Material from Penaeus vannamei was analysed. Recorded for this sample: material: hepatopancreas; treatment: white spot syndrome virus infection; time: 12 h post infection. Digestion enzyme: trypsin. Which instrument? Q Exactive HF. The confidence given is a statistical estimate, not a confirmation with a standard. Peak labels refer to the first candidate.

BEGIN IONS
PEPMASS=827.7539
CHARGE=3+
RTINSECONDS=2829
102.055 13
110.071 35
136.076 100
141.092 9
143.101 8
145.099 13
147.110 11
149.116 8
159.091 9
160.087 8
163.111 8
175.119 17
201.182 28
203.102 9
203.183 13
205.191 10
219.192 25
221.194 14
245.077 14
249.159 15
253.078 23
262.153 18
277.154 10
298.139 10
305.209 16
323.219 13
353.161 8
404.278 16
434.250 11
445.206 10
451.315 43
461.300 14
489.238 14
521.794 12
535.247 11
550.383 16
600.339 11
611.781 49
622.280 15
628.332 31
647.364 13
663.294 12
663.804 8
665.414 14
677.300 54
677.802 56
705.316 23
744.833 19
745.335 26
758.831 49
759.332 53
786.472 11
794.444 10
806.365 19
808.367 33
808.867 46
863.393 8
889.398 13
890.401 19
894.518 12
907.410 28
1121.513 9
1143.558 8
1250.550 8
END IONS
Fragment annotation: 451.315 is y1 +K(+304.21), 550.383 is y2 +V, 665.414 is y3 +D, 894.518 is y5 +TQ, 647.364 is b3 +(+304.21)-NLD, 794.444 is b4 +F, 1143.558 is b7 +SFD, 102.055 is imm. E, 305.209 is cleaved tag
Ranking:
#1 (+304.21)-NLDFSFDEESVTQDVK(+304.21) 90%
Modified residues: an iTRAQ 8-plex tag on the N-terminus and an iTRAQ 8-plex tag on K16; Formula: C95[13C]14H169N25[15N]2O38; Theoretical neutral mass: 2480.2532 Da; Precursor mass error: -5.4 ppm; Matched intensity: 11%; Organism: Penaeus vannamei; Observed mass: 2480.240 Da